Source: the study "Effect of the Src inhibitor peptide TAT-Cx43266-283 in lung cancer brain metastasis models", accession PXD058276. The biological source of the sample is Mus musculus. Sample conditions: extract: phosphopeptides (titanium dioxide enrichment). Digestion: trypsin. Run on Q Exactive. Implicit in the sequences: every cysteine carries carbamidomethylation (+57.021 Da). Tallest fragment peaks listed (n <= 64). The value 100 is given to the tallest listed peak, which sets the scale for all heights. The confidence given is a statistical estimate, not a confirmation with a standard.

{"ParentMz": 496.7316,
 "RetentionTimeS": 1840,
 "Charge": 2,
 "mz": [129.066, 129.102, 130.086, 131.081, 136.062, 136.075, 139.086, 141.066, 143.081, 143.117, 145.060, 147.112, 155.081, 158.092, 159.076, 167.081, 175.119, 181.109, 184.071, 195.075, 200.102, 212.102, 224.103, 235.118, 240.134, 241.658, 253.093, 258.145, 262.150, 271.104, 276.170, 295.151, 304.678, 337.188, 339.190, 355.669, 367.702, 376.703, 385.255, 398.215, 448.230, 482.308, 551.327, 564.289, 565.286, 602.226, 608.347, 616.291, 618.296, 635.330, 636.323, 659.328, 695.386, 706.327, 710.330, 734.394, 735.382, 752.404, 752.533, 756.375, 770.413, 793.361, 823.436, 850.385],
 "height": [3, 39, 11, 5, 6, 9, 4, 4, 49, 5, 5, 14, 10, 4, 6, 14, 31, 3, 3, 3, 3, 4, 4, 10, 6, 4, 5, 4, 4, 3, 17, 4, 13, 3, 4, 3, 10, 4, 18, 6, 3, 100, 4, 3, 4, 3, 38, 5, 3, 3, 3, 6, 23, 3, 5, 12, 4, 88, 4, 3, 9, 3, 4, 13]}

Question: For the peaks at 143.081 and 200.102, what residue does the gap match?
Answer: The gap amounts to 57.021; the matching residue is glycine (G) at residue mass 57.021.

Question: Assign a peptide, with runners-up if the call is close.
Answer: AAGSGS(+79.97)PPLR
Match probability: 99%

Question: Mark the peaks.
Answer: internal AG = 129.066, b2 = 143.081, internal GS = 145.060, y1-17 = 158.092, y1 = 175.119, b3 = 200.102, y5-98^2+ = 276.170, y6-98^2+ = 304.678, y8-98^2+ = 376.703, y3 = 385.255, y4 = 482.308, y5-98 = 551.327, y6-98 = 608.347, y7-98 = 695.386, y6 = 706.327, y8-98 = 752.404, y7 = 793.361, y9-98 = 823.436, y8 = 850.385

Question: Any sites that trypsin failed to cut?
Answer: It has none.